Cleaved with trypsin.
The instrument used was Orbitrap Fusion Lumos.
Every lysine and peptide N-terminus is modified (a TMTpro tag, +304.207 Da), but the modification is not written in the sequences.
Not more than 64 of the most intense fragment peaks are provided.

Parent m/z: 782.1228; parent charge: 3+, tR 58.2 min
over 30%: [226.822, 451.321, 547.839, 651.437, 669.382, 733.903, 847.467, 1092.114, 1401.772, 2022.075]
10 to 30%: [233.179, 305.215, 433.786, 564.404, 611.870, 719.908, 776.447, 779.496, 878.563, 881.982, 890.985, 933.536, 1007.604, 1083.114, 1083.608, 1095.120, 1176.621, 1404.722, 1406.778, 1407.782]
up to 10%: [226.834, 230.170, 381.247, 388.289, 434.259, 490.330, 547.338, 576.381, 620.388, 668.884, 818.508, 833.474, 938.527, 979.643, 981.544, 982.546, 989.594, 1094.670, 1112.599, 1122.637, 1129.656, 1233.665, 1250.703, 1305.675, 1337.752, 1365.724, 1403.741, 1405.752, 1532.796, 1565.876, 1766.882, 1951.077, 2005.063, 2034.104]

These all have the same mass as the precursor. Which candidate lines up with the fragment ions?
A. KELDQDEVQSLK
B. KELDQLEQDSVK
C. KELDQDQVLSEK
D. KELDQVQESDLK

A
Compare the matched b and y ions: 21 for A, 10 for B, 13 for C and 13 for D.

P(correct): 99%
Peaks accounted for:
ion	m/z
y1	451.321
y2	564.404
y3	651.437
y4	779.496
y5	878.563
y6	1007.604
y7	1122.637
y8	1250.703
y9	1365.724
b2(2+)	433.786
b3	979.643
b3(2+)	490.330
b4	1094.670
b4(2+)	547.839
b5(2+)	611.870
b6	1337.752
b6(2+)	669.382
b7(2+)	733.903
b8	1565.876
b9(2+)	847.467
b10(2+)	890.985
y4-H2O(2+)	381.247
y6-H2O	989.594
y8-NH3	1233.665
b10-H2O(2+)	881.982
b11-H2O(2+)	938.527
parent-NH3(3+)	776.447
cleaved tag	305.215